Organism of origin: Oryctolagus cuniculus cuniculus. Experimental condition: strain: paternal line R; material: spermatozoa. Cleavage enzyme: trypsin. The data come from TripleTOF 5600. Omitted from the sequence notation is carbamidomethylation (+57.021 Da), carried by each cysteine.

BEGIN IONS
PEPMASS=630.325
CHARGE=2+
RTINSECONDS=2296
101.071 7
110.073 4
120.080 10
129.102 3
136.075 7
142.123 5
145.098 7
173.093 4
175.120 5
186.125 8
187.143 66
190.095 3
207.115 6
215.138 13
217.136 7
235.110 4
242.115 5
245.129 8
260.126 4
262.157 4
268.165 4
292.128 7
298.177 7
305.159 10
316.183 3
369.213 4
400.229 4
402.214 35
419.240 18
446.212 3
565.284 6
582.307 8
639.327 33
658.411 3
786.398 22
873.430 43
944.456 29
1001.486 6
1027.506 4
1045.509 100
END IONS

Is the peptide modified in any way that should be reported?
No modifications to list.

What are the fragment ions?
120.080  imm F
136.075  imm Y
145.098  int. TA-CO
173.093  int. TA
175.120  y1
187.143  a2
207.115  int. SF-CO
215.138  b2
217.136  int. PF-CO
235.110  int. SF
242.115  int. TAS-H2O
245.129  int. PF
260.126  int. TAS
292.128  int. SFG
298.177  b3-H2O
305.159  y2-NH3
316.183  b3
369.213  b4-H2O
402.214  y3-NH3
419.240  y3
565.284  y4-NH3
582.307  y4
639.327  y5
786.398  y6
873.430  y7
944.456  y8
1027.506  y9-H2O
1045.509  y9

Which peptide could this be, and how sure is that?
1) TITASFGYPFR (confidence 99%)

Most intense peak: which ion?
The ion y9 accounts for m/z 1045.509: the last 9 residues (TASFGYPFR), charge 1+.

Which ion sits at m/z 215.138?
You are looking at b2 at m/z 215.138, which corresponds to the first 2 residues (TI), charge 1+.

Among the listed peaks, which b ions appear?
b2 and b3.

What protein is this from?
MARVEL domain-containing protein (A0A5F9CPX4), residues 235 to 245 (not unique: other genes encoding it, 2).